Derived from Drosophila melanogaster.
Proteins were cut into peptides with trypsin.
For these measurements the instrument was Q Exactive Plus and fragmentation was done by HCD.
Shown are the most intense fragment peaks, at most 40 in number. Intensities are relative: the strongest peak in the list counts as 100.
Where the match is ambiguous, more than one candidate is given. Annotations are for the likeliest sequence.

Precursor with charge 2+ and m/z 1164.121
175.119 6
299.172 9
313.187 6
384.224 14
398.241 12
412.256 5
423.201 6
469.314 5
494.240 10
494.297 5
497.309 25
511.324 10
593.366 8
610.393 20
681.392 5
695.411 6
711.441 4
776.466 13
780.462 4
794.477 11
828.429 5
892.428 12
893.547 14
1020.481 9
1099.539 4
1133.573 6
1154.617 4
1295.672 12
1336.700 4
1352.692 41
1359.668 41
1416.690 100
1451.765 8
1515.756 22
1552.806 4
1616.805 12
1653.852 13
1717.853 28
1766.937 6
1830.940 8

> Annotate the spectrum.
m/z 175.119: y1
m/z 423.201: y3
m/z 494.240: y4
m/z 892.428: y10
m/z 1020.481: y11
m/z 1133.573: y12
m/z 1359.668: y14
m/z 1416.690: y15
m/z 1515.756: y16
m/z 1616.805: y17
m/z 1717.853: y18
m/z 1830.940: y19
m/z 313.187: b3
m/z 384.224: b4
m/z 497.309: b5
m/z 610.393: b6
m/z 711.441: b7
m/z 828.429: y10-CH4SO
m/z 1295.672: y14-CH4SO
m/z 1352.692: y15-CH4SO
m/z 1451.765: y16-CH4SO
m/z 1552.806: y17-CH4SO
m/z 1653.852: y18-CH4SO
m/z 1766.937: y19-CH4SO
m/z 593.366: b6-NH3
m/z 794.477: b8-H2O
m/z 893.547: b9-H2O
m/z 469.314: a5
m/z 299.172: internal NAL
m/z 398.241: internal VNAL
m/z 412.256: internal NALI

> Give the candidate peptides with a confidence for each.
VVNALITTVGPELQGGGGAVATM(ox)R (prob. 99%)

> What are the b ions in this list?
b3, b4, b5, b6 and b7.

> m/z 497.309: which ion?
Ion: b5. m/z: 497.309. Corresponds to the first 5 residues (VVNAL), charge 1+.

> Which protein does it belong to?
HEAT repeat-containing protein 5A (Heatr5, A0A0B4KGF6), residues 1102 to 1125 (other genes whose proteins hold it: 1).